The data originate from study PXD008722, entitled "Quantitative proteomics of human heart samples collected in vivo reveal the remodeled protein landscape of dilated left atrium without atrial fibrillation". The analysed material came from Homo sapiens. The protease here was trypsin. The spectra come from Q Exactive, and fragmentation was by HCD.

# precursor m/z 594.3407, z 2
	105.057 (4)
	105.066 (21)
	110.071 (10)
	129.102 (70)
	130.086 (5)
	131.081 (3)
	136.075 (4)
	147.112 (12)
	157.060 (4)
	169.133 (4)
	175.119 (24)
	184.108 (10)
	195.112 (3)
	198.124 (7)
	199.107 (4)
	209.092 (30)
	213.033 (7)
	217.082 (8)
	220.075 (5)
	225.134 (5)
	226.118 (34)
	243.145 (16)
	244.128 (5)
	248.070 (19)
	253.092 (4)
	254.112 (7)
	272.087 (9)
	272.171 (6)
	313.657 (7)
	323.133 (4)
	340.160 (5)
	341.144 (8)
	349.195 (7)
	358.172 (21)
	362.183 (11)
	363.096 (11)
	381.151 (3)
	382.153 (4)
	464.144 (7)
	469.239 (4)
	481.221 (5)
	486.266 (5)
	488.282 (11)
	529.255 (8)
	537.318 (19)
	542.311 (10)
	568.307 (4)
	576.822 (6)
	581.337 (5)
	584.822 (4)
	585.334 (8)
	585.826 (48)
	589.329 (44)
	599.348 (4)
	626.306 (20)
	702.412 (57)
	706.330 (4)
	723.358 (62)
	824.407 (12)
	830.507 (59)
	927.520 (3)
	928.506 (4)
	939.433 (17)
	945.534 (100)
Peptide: NKDKLTALER
P(correct): 0.99
Also possible: none found
Mods: none
Precursor mass error: -0.1 ppm
Cleavages seen: 7 of 9
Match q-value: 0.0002
Source protein: Serine/threonine/tyrosine-interacting-like protein 2 (STYXL2, Q5VZP5)
Taxon: Homo sapiens
Neutral mass: 1186.667 Da
Assigned peaks: y1 at 175.119, b2-18 at 225.134, b2-17 at 226.118, b2 at 243.145, internal KD at 244.128, b3-18 at 340.160, b3-17 at 341.144, b3 at 358.172, b4-17 at 469.239, b4 at 486.266, y4 at 488.282, y9^2 at 537.318, b5-18 at 581.337, prec-18^2 at 585.334, prec-17^2 at 585.826, y5 at 589.329, b5 at 599.348, y6 at 702.412, y7 at 830.507, y8-18 at 927.520, y8-17 at 928.506, y8 at 945.534
Likely co-fragmented peptide: SC[Carbamidomethyl]DTPPPC[Carbamidomethyl]PR, 2+, precursor 593.75. Ions: b2 at 248.070, y2 at 272.171, b3 at 363.096, b4 at 464.144, y4 at 529.255, y5 at 626.306, y6 at 723.358, y7 at 824.407, y8 at 939.433